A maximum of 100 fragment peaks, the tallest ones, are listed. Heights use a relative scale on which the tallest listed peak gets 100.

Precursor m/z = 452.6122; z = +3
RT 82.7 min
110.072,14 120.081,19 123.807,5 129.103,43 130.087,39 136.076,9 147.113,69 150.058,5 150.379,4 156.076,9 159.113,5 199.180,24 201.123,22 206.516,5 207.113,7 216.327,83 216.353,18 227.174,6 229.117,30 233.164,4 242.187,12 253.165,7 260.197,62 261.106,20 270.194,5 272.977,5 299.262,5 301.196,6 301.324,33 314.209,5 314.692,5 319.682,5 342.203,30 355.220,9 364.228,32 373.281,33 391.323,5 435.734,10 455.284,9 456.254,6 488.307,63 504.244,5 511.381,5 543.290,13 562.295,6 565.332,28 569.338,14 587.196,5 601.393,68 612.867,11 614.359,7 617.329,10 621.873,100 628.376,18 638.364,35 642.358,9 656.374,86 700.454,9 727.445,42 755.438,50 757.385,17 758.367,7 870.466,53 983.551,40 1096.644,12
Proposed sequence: ILREGSVLDILK
Confidence: 99%
Mods: none
Chemical formula: C61H110N16O18
Monoisotopic mass: 1354.8184 Da
Backbone bonds with an ion: 9 of 11
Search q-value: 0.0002
Protein: Nuclear pore complex protein Nup153 (Nup153, E9Q3G8)
Protein's organism: Mus musculus
Order taken from the database: R3-G5
What each peak is:
y1-H2O	129.103
y1-NH3	130.087
y1	147.113
a2	199.180
LD-CO internal	201.123
b2	227.174
LD internal	229.117
y2-H2O	242.187
y2	260.197
LR internal	270.194
y5 2+	301.196
b6-H2O 2+	319.682
LDI internal	342.203
y3	373.281
LDIL internal	455.284
LREG internal	456.254
y4	488.307
y10 2+	565.332
b5	569.338
y5	601.393
y11-H2O 2+	612.867
y11 2+	621.873
a6	628.376
b6-H2O	638.364
b6	656.374
y6	700.454
a7	727.445
b7	755.438
b9	983.551
b10	1096.644

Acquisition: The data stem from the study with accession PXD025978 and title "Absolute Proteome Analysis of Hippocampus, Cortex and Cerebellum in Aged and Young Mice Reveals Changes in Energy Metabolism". The sample material stems from Mus musculus. Sample conditions: strain: C57BL/10J; extract: SDS lysate, MED FASP LysC and trypsin digest. The enzyme used for digestion was trypsin. Fragmentation was carried out by HCD, with Q Exactive HF as the instrument.